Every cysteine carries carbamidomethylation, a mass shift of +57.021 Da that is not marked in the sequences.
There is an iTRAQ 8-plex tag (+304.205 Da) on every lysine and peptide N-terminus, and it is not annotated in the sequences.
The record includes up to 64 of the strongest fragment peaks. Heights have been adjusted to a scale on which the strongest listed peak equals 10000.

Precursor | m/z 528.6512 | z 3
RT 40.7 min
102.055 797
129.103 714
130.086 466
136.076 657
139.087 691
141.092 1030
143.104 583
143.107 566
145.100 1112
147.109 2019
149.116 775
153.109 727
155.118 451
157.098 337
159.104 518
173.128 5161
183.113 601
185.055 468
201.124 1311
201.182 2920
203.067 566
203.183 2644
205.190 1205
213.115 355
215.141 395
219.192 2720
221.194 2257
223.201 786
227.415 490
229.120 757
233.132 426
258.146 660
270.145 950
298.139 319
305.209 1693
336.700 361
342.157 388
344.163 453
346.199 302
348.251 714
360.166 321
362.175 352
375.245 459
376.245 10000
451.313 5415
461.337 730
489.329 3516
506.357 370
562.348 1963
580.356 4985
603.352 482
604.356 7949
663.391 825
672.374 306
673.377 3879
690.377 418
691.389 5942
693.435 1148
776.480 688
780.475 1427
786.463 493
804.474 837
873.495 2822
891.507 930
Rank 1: AIDSLSIEK (confidence 0.99)
Modified residues: only the fixed ones; Chemical formula: C56[13C]14H122N16[15N]2O22; Theoretical neutral mass: 1582.9391 Da; Precursor neutral mass: 1582.932 Da
Assigned peaks: 102.055 (Imm-E), 173.128 (int SL-CO), 183.113 (int SL-H2O), 185.055 (int DS-H2O), 201.124 (int SL), 203.067 (int DS), 305.209 (intact tag), 348.251 (a1), 376.245 (b1), 451.313 (y1), 461.337 (a2), 489.329 (b2), 562.348 (y2-H2O), 580.356 (y2), 604.356 (b3), 663.391 (a4), 673.377 (b4-H2O), 691.389 (b4), 693.435 (y3), 776.480 (a5), 780.475 (y4), 786.463 (b5-H2O), 804.474 (b5), 873.495 (b6-H2O), 891.507 (b6)

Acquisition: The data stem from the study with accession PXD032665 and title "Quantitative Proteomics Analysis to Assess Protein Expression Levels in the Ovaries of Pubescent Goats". The sample material stems from Capra hircus. Recorded for this sample: strain: Anhui white goat; material: ovary; itraq mix: prepubertal and pubertal ovaries. Protease used: trypsin. Measured on Q Exactive HF.